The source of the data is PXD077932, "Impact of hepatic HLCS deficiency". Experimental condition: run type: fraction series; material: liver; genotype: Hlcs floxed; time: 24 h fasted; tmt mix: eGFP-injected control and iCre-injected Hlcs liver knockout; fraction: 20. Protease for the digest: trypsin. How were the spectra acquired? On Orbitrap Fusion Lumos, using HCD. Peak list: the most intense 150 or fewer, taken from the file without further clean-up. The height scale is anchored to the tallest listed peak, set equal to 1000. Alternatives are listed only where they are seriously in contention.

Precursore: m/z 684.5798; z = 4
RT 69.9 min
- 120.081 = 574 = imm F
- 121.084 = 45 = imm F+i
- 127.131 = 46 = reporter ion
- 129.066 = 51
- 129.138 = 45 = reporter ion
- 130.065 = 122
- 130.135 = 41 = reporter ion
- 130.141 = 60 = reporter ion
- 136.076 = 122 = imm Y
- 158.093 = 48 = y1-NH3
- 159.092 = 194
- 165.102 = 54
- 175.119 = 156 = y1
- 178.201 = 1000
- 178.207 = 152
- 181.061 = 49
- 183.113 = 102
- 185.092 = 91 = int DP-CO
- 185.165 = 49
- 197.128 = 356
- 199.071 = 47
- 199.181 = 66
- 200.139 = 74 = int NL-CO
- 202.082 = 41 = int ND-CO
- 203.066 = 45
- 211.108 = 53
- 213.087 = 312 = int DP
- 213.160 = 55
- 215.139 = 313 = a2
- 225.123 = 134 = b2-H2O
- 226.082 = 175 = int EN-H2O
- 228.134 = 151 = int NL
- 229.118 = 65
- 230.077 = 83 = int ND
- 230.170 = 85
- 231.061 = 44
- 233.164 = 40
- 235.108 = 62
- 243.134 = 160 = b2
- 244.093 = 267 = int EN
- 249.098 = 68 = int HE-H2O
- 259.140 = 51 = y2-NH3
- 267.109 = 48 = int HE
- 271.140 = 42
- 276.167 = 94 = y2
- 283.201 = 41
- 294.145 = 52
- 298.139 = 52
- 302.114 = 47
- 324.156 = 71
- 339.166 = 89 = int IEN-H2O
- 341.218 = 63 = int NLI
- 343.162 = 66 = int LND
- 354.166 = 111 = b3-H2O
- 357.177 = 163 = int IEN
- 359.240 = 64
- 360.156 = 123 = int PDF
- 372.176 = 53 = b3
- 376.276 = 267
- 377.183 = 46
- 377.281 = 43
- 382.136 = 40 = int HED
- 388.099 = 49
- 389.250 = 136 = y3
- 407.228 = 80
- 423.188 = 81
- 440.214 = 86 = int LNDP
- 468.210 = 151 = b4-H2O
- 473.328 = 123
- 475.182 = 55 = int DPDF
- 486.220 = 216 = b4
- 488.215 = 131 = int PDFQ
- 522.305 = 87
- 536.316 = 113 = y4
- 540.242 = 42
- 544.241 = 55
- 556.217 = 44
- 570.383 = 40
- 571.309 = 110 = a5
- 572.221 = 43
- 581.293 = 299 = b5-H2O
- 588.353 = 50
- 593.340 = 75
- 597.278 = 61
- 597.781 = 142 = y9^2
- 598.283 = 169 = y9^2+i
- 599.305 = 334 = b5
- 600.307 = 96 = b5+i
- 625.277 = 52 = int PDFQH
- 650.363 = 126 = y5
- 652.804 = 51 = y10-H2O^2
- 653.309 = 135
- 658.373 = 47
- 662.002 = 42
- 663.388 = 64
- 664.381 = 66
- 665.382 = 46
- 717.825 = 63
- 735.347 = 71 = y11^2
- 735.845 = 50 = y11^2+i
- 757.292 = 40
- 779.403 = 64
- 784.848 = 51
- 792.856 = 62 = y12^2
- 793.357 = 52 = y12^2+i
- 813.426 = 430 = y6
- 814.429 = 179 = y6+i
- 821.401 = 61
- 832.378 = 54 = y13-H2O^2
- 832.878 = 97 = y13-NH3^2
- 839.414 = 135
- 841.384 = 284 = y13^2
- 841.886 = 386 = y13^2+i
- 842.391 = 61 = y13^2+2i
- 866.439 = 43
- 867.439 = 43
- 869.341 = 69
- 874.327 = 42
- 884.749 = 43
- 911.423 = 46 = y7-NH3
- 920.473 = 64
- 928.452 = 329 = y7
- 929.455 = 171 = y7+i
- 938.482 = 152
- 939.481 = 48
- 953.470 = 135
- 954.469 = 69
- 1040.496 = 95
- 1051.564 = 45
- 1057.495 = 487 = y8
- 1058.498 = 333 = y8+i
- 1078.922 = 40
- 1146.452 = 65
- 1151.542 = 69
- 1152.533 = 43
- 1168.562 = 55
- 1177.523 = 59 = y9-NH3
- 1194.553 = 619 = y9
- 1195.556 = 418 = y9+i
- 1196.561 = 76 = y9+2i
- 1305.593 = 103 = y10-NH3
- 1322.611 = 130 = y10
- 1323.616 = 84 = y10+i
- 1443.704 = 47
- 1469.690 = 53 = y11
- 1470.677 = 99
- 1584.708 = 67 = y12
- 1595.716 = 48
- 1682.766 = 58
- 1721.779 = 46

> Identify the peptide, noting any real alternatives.
EIENLILNDPDFQHEDYNFLTR [0.99]

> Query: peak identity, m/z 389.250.
m/z 389.250 is labelled y3, which refers to the last 3 residues (LTR), charge 1+.

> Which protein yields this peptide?
Peroxisomal acyl-coenzyme A oxidase 1 (Acox1, Q9R0H0), residues 35 to 56; number of other genes with the same peptide: 1.

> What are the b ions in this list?
b2, b3, b4 and b5.

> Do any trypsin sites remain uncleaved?
No.